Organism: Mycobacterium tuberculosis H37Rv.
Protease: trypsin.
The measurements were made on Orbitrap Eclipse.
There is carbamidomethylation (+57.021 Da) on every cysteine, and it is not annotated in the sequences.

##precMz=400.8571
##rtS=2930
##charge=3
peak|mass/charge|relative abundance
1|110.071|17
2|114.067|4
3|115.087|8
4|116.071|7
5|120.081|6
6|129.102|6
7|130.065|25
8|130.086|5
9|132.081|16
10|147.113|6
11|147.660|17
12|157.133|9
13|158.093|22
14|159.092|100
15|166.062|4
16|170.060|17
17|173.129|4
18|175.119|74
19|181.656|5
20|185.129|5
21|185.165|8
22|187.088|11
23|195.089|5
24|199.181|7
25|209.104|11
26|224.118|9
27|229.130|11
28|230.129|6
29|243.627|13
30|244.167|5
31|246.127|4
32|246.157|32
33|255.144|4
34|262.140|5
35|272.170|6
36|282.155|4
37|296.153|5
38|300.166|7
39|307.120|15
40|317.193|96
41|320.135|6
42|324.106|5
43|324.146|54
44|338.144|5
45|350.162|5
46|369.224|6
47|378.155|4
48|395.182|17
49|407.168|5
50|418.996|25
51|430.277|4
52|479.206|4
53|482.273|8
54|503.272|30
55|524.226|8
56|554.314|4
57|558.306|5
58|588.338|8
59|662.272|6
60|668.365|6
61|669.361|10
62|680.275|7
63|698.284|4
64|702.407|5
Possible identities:
1) WHAESSWAAR, confident
Mods: none | Formula: C54H73N17O15 | Error: +1.9 ppm | Explained intensity: 60% | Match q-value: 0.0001 | Protein's organism: Mycobacterium tuberculosis | Residues whose order the peaks leave open: W1-H2
Peak identities: 175.119 y1, 246.157 y2, 317.193 y3, 503.272 y4, 324.146 b2, 395.182 b3, 524.226 b4, 698.284 b6, 158.093 y1-NH3, 229.130 y2-NH3, 300.166 y3-NH3, 243.627 y4-NH3^2+, 680.275 b6-H2O, 296.153 a2, 209.104 internal HA, 320.135 internal HAE-H2O, 338.144 internal HAE, 110.071 immonium H, 159.092 immonium W